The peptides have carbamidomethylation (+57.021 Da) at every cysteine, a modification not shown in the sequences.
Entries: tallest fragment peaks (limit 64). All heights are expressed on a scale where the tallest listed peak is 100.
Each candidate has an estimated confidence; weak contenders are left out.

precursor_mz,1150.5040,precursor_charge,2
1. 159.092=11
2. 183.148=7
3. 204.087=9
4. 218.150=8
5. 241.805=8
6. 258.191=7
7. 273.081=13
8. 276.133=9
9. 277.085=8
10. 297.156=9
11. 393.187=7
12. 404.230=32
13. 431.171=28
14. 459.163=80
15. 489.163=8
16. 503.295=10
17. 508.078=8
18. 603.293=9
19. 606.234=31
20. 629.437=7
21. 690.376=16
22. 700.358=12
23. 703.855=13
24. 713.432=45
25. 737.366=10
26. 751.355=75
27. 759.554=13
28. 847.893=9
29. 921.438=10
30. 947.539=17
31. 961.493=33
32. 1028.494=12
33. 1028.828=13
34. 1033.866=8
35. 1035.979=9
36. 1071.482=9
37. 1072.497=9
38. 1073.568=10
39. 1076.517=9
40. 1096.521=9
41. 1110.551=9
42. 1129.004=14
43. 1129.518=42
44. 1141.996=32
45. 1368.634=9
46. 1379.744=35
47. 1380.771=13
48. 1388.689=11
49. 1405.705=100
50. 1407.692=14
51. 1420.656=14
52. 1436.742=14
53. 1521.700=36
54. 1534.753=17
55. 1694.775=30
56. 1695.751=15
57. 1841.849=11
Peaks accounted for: 1405.71 is y12; 459.16 is b3; 713.43 is y6; 1142.00 is parent-NH3 2+; 404.23 is y3; 606.23 is b4; 1694.78 is y14; 431.17 is a3; 947.54 is y8; 1534.75 is y13; 273.08 is b2; 159.09 is W immonium; 1841.85 is y15; 1388.69 is y12-NH3; 921.44 is y15 2+; 503.30 is y4; 1071.48 is y17 2+; 847.89 is y14 2+; 218.15 is y2
Possible peptides:
1. [Carbamyl]-DNWFCEPCSNPHPLVWAK 0.99
Modifications: carbamylation on the N-terminus
Elemental formula: C103H142N28O29S2
Calculated mass: 2298.9939 Da
Precursor mass error: -0.2 ppm
Source protein: MYND-type zinc finger-containing chromatin reader ZMYND8 (ZMYND8, Q9ULU4)
Location: 267-284
Protein's organism: Homo sapiens
Residues the ladder does not order: P7-N10, P11-H12, P13-L14, A17-K18

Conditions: The sample material stems from Homo sapiens. Sample conditions: strain: U2OS; treatment: hydroxyurea; time: 2 h; extract: His10-SUMO-2 conjugate purification (denaturing). The sample was digested using trypsin. Acquired with HCD fragmentation.